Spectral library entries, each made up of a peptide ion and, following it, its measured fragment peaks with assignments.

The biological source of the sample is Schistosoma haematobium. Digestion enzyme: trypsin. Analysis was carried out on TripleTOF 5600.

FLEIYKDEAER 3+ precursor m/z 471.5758
84.044 4 Imm-E-H2O
84.079 8
86.092 27
102.051 5
120.077 78
129.099 22
136.072 18
170.114 3
175.117 20 y1
187.105 3
197.125 18
199.178 5
199.191 3
200.184 4
201.085 4
201.129 3
215.137 37
217.078 3
226.115 6
233.163 69 a2
234.184 3
243.133 26 internal LE
244.130 3 internal KD
244.165 3
245.079 4 internal DE
249.156 6
261.158 24 b2
287.134 4 y2-NH3
292.166 11 internal YK
341.189 3
343.204 3
356.216 5
358.174 3 y3-NH3
375.197 14 y3
375.216 4
390.194 4
390.215 4
407.191 3
426.202 3
486.230 5 y4-H2O
504.246 34 y4
568.299 4
598.375 3
599.383 8
600.381 9
601.255 5 y5-H2O
619.275 54 y5
620.267 7
631.319 4
715.403 6
730.359 3
731.341 4
736.331 3
747.366 9 y6
747.368 33
893.419 3 y7-NH3
910.433 22 y7
910.444 49
910.469 5
1023.514 18 y8
1023.528 8
1134.551 33 y9-H2O
1152.563 100 y9
1265.649 25 y10
P(correct): 99%

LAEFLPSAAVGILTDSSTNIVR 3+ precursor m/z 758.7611
84.044 16 Imm-E-H2O
86.094 53 Imm-L/I
120.079 17 Imm-F
171.108 14
175.118 25 y1
185.125 26 b2
201.086 15
215.138 13
226.180 15
233.164 13
243.127 17
256.129 15 internal PSA
261.159 23
274.184 23 y2
288.140 23
314.169 36 b3
327.160 13
327.171 47 internal PSAA
348.153 17
372.193 21
416.216 15 internal STNI
426.240 30 internal PSAAV
433.249 19 a4
461.242 28 b4
462.251 17
465.255 13
483.259 18 internal PSAAVG
484.280 26 y4-NH3
501.319 26 y4
529.298 13
546.337 38
568.352 15
574.323 42 b5
574.341 21
596.349 45
600.275 13
602.368 27 y5
626.410 28
689.398 26 y6
689.418 26
709.438 32
741.434 23
776.427 66 y7
776.469 26
829.444 17 b8
842.476 24
854.529 23
891.469 100 y8
892.498 20
900.494 22 b9
974.508 23 y9-H2O
992.521 91 y9
992.552 17
993.542 54
999.567 14 b10
1035.594 13
1056.586 28 b11
1057.610 19
1105.623 57
1169.669 23 b12
1257.698 15 y12-H2O
1275.727 43
1517.782 23
1700.958 25 y17
P(correct): 99%